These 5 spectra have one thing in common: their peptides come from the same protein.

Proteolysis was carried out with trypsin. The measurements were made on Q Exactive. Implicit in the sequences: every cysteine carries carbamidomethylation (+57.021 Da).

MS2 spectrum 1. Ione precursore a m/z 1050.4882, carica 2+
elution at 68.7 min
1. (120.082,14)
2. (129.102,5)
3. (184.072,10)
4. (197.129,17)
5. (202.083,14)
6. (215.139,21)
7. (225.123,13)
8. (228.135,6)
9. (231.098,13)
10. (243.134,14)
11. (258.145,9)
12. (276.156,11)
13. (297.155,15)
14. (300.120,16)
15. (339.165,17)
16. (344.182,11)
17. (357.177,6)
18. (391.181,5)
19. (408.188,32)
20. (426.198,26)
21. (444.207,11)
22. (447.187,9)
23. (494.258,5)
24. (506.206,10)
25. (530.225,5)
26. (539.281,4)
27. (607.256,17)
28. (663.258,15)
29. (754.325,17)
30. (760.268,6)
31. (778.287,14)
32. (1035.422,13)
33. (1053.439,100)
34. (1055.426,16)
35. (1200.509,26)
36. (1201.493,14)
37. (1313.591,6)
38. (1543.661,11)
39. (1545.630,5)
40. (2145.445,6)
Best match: ELNSITELFPSDFTDDEK
Certainty: confident
Matched peaks: F immonium 120.08 | y1-H2O 129.10 | int. NS-H2O 184.07 | int. NS 202.08 | a2 215.14 | b2-H2O 225.12 | int. LN 228.14 | int. TE 231.10 | b2 243.13 | y2-H2O 258.15 | y2 276.16 | int. PSD 300.12 | b3-H2O 339.17 | int. ITE 344.18 | b3 357.18 | y3 391.18 | b4-H2O 426.20 | b4 444.21 | int. FPSD 447.19 | y4 506.21 | b5-H2O 539.28 | y5 607.26 | int. PSDFTD 663.26 | y6 754.33 | y9-H2O 1035.42 | y9 1053.44 | y10 1200.51 | y11 1313.59 | y13 1543.66

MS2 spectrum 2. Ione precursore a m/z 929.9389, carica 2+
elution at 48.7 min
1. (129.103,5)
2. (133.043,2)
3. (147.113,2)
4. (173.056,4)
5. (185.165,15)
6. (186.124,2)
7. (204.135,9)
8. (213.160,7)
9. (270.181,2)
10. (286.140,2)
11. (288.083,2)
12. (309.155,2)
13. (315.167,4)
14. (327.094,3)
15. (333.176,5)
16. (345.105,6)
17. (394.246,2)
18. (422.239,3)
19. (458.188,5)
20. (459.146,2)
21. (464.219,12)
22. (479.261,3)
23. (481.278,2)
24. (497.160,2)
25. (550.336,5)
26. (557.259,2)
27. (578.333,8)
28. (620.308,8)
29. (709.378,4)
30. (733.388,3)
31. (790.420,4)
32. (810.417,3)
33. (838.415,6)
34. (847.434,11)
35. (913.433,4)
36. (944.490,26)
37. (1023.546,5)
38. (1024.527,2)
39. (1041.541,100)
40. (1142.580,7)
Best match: VLGDGDCTPPGGLGVMEGK
Certainty: confident
Matched peaks: y1-H2O 129.10 | C(cam) immonium 133.04 | y1 147.11 | int. GD 173.06 | a2 185.17 | y2-H2O 186.12 | y2 204.14 | b2 213.16 | b3 270.18 | int. LGD 286.14 | int. DGD 288.08 | int. PPGG 309.16 | y3-H2O 315.17 | y3 333.18 | int. GDGD 345.11 | int. PPGGL 422.24 | y4 464.22 | int. PPGGLG 479.26 | int. PGGLGV 481.28 | b6 557.26 | y6 620.31 | y7 733.39 | y8 790.42 | y9 847.43 | y10 944.49 | y11-H2O 1023.55 | y11-NH3 1024.53 | y11 1041.54 | y12 1142.58

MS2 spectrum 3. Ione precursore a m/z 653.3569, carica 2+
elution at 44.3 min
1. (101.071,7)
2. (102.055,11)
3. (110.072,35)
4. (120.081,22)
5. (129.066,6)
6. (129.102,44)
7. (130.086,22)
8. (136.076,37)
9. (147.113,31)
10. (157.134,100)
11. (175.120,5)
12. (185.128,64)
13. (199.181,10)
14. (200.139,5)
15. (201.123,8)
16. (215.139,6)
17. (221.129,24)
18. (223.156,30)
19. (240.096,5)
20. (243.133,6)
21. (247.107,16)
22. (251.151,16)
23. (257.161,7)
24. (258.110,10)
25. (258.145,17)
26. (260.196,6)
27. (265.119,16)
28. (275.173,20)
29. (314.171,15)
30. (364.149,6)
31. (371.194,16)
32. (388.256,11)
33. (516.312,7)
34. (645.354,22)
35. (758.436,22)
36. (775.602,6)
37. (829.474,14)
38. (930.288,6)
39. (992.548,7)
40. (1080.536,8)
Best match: ALEYAIEQIQK
Certainty: confident
Matched peaks: Q immonium 101.07 | E immonium 102.06 | y1-H2O 129.10 | y1-NH3 130.09 | Y immonium 136.08 | y1 147.11 | a2 157.13 | b2 185.13 | int. LE-CO 215.14 | int. EQ-H2O 240.10 | int. LE 243.13 | y2-H2O 257.16 | int. EQ 258.11 | y2-NH3 258.15 | y2 275.17 | b3 314.17 | int. EYA 364.15 | int. IEQ 371.19 | y3 388.26 | y4 516.31 | y5 645.35 | y6 758.44 | y7 829.47 | y8 992.55

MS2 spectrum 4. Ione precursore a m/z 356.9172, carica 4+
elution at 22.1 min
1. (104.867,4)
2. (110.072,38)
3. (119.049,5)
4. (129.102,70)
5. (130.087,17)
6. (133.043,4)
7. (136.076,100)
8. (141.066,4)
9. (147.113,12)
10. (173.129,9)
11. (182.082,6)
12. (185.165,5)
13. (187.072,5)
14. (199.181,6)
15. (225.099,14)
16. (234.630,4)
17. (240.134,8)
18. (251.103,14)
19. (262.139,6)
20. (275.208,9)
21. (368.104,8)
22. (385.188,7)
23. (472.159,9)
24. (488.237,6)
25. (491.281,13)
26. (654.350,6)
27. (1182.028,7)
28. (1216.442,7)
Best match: CSHSIADYSEKK
Certainty: confident
Matched peaks: H immonium 110.07 | y1-H2O 129.10 | y1-NH3 130.09 | a1 133.04 | Y immonium 136.08 | y1 147.11 | int. AD 187.07 | int. SH 225.10 | int. YS 251.10 | y2 275.21 | y6^2+ 385.19 | b4 472.16 | y4 491.28 | y5 654.35

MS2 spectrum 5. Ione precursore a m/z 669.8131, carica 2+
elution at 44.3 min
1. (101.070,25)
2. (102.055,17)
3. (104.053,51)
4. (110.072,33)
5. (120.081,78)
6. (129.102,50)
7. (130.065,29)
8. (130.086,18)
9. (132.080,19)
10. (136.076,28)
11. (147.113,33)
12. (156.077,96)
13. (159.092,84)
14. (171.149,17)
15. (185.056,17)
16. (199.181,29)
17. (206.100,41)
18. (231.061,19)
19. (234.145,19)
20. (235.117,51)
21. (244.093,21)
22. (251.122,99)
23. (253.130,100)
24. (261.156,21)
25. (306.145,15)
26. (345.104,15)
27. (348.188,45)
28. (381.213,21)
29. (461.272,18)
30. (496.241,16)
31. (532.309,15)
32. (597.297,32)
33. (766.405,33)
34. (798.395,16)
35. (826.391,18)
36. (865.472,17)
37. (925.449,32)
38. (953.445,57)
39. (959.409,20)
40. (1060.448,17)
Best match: DDNEVSFALSNK
Certainty: confident
Matched peaks: E immonium 102.06 | F immonium 120.08 | y1-H2O 129.10 | y1-NH3 130.09 | y1 147.11 | b2 231.06 | y2 261.16 | int. SFA 306.15 | b3 345.10 | y3 348.19 | y4 461.27 | y5 532.31 | y7 766.41 | y8 865.47

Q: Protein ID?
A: Malate dehydrogenase (TPE_1890, S6A8T0, Treponema pedis).

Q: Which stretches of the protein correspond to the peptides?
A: ELNSITELFPSDFTDDEK (7-24), DDNEVSFALSNK (78-89), VLGDGDCTPPGGLGVMEGK (102-120), CSHSIADYSEKK (396-407), ALEYAIEQIQK (485-495).

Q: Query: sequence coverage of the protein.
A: covered=72; length=498 residues; coverage=14%